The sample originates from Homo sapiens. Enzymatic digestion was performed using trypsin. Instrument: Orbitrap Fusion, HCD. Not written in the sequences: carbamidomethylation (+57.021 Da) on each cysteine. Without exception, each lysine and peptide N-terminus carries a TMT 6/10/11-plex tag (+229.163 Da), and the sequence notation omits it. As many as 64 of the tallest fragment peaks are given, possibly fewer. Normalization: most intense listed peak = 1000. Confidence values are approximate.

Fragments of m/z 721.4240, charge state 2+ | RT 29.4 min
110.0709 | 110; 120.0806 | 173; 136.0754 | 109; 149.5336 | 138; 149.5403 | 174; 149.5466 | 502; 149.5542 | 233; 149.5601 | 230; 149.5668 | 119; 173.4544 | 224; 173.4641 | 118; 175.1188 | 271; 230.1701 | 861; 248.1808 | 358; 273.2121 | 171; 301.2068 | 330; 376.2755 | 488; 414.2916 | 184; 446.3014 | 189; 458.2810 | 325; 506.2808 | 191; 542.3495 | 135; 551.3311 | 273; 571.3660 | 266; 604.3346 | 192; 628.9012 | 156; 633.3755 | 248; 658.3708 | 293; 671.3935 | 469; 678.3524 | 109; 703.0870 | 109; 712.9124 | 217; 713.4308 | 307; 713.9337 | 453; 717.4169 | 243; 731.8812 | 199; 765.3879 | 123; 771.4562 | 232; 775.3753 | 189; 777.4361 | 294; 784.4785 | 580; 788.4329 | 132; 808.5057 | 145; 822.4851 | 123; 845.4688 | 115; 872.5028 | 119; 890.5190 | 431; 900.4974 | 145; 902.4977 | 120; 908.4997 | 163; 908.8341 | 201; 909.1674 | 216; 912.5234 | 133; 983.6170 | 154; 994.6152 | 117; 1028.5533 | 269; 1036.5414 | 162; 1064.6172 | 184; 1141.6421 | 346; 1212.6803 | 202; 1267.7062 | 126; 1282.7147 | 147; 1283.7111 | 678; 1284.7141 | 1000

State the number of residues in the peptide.
10 amino acid residues.

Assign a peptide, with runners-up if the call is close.
ALQELPLCLR
Certainty: 99%
Close rivals: nothing close

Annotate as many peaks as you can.
175.1188 [y1]; 230.1701 [cleaved tag]; 273.2121 [a1]; 301.2068 [b1]; 414.2916 [b2]; 542.3495 [b3]; 658.3708 [y5]; 671.3935 [b4]; 712.9124 [p-NH3²⁺]; 771.4562 [y6]; 784.4785 [b5]; 900.4974 [y7]; 994.6152 [b7]; 1028.5533 [y8]; 1141.6421 [y9]

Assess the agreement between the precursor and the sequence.
The mass error is +0.6 ppm, as the calculated m/z is 721.4236.

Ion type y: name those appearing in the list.
y1, y5, y6, y7, y8 and y9.

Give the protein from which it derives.
Cell death regulator Aven (AVEN, Q9NQS1), residues 186 to 195.

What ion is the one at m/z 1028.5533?
Ion: y8. m/z: 1028.5533. Corresponds to the last 8 residues (QELPLCLR), charge 1+.